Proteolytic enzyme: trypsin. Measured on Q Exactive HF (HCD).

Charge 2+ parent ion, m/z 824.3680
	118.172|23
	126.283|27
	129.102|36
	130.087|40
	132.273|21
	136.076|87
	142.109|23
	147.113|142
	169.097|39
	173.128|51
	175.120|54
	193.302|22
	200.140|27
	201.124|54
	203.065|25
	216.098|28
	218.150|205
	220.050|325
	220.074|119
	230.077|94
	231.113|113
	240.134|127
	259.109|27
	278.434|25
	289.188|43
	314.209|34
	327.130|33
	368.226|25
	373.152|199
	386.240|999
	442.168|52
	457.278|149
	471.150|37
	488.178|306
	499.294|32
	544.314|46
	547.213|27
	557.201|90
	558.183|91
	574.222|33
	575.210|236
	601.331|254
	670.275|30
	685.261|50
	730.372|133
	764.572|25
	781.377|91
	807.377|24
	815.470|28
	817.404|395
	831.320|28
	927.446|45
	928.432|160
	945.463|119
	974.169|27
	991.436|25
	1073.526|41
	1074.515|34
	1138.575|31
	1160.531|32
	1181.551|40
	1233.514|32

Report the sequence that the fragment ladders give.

Charge 2+ and m/z 824.3680 put the neutral mass of the precursor at 1646.721 Da.

For the y series, read from the C-terminus and start from water plus a proton (19.018):
y1 147.113: +128.095 = K
y2 218.150: +71.037 = A
y3 289.188: +71.038 = A
y4 386.240: +97.052 = P
y5 457.278: +71.038 = A
y6 544.314: +87.036 = S
y7 601.331: +57.017 = G
y8 730.372: +129.041 = E
y9 817.404: +87.032 = S
y10 945.463: +128.059 = Q
y11 1073.526: +128.063 = Q
Last y ion to MH+: 574.20 = a stretch of undetermined residues

The b-ion series, read from the N-terminus, with a start of 1.007 (one proton):
b2 259.109: +258.102 = tentatively E + E
b3 373.152: +114.043 = N
b4 488.178: +115.026 = D
b5 575.210: +87.032 = S
b7 831.320: +256.110 = tentatively Q + Q

So far the sequence reads <gap 258.102>NDSQQSEGSAPAAK, with masses in place of the unread parts.

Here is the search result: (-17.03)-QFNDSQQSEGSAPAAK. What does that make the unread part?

258.102: (-17.03)-QF, 258.100 by calculation
Calculated mass 1646.717 Da; observed 1646.721 Da.

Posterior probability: 99%
Marked peaks: y4 = 386.240 | y9 = 817.404 | b4 = 488.178 | y7 = 601.331 | b5 = 575.210 | y2 = 218.150 | b3 = 373.152 | y10-NH3 = 928.432 | y5 = 457.278 | y1 = 147.113 | y8 = 730.372 | internal-APA = 240.134 | y10 = 945.463 | a2 = 231.113 | internal-ND = 230.077 | b5-NH3 = 558.183 | b5-H2O = 557.201 | y2-NH3 = 201.124 | b6-H2O = 685.261 | y6 = 544.314 | y10-H2O = 927.446 | y3 = 289.188 | y11 = 1073.526 | y1-NH3 = 130.087 | internal-AP = 169.097 | b4-NH3 = 471.150 | y1-H2O = 129.102 | b7 = 831.320 | internal-SQ = 216.098 | b2 = 259.109 | a5 = 547.213 | y2-H2O = 200.140 | internal-DS = 203.065